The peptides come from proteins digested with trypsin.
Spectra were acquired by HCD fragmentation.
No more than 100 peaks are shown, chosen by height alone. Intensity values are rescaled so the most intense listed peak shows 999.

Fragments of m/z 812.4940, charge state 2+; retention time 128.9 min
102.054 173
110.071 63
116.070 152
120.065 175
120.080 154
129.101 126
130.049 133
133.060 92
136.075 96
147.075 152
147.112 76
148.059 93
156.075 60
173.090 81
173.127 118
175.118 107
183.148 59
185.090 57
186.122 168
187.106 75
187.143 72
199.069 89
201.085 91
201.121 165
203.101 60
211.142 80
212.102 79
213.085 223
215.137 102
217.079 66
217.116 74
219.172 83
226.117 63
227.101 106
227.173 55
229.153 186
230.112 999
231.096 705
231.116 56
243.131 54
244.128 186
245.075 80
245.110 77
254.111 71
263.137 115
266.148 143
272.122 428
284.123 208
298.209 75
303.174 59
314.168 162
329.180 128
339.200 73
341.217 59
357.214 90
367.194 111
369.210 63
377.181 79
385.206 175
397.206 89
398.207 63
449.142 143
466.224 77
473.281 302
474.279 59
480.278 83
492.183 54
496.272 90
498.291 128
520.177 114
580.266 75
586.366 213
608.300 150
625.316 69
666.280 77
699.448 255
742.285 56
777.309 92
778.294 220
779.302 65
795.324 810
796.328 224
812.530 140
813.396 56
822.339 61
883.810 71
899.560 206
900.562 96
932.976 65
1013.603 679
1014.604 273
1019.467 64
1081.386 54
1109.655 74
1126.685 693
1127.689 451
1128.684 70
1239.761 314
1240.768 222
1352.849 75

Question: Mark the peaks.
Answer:
ion	m/z
y1 +R	175.118
y2 +Q	303.174
y4 +GL	473.281
y5 +L	586.366
y6 +I	699.448
y8 +SL	899.560
y9 +N	1013.603
y10 +L	1126.685
y11 +L	1239.761
y12 +L	1352.849
b2 +EA	201.085
b3 +A	272.122
b4 +L	385.206
b5 +L	498.291
y10-NH3	1109.655
b3-H2O	254.111
b4-H2O	367.194
b5-H2O	480.278
a1	102.054
a2	173.090
a3	244.128
internal-ALL	298.209
internal-LLN	341.217
y8 iso1	900.562
y9 iso1	1014.604
y10 iso1	1127.689
y10 iso2	1128.684
y11 iso1	1240.768

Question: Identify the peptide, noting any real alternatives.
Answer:
1. EAALLLNSLILGLQR - firm, 99%

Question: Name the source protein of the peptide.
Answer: Ribosomal processing cysteine protease Prp (GXM18_02665, A0ABX6J336), residues 78 to 92.

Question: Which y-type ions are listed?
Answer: y1, y2, y4, y5, y6, y8, y9, y10, y11 and y12.

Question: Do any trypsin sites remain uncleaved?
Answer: Count: 0.